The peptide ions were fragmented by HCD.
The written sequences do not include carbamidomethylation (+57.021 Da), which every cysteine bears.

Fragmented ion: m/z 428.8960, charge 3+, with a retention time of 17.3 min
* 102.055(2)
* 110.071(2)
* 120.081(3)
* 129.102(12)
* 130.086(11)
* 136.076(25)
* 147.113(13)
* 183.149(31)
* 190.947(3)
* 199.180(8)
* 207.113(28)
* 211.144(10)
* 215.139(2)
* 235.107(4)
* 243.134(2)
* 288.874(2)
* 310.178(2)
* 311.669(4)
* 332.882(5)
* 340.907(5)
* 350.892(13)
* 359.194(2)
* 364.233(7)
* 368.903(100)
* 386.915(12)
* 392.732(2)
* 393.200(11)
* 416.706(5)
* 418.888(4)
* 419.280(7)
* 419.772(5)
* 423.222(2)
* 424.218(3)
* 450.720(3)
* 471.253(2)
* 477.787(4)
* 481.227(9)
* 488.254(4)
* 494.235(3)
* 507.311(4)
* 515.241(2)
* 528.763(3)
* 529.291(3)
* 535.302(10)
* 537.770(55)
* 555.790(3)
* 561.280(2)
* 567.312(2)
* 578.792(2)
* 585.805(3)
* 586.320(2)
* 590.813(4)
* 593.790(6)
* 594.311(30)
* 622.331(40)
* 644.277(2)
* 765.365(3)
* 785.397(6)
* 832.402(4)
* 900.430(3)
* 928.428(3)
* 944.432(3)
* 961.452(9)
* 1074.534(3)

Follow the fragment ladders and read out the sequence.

Precursor at m/z 428.8960 and 3+, hence neutral mass 1283.666 Da.

Series: y; read from: C-terminus; start: water plus a proton (19.018):
y1 147.113: +128.095 = K
y2 310.178: +163.065 = Y
y? 424.218: +114.040 = possibly N, or G + G
y? 561.280: +137.062 = H
y? 832.402: +271.122 = a mass that would fit D + R
y? 961.452: +129.050 = E
y? 1074.534: +113.082 = L/I
How far from the last y ion to MH+? 210.14 = a mass that would fit L/I + P

That gives [gap 210.14]LE[gap 271.122]H[gap 114.040]YK; these steps do not settle the rest. L = Leu or Ile.

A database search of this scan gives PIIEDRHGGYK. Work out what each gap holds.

- PI: calculated 210.137, observed 210.14
- DR: calculated 271.128, observed 271.122
- GG: calculated 114.043, observed 114.040
The whole peptide comes to 1283.662 Da, against 1283.666 measured.

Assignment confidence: confident, 99%
Explained peaks: y1 (147.113), y2 (310.178), y4 (424.218), y5 (561.280), y6^2 (359.194), y7 (832.402), y7^2 (416.706), y8 (961.452), y8^2 (481.227), y9 (1074.534), y9^2 (537.770), y10^2 (594.311), b2 (211.144), b9^2 (488.254), y1-H2O (129.102), y1-NH3 (130.086), y8-NH3 (944.432), y9-H2O^2 (528.763), y10-NH3^2 (585.805), a2 (183.149), precursor-NH3^3 (423.222), imm. E (102.055), imm. H (110.071), imm. Y (136.076)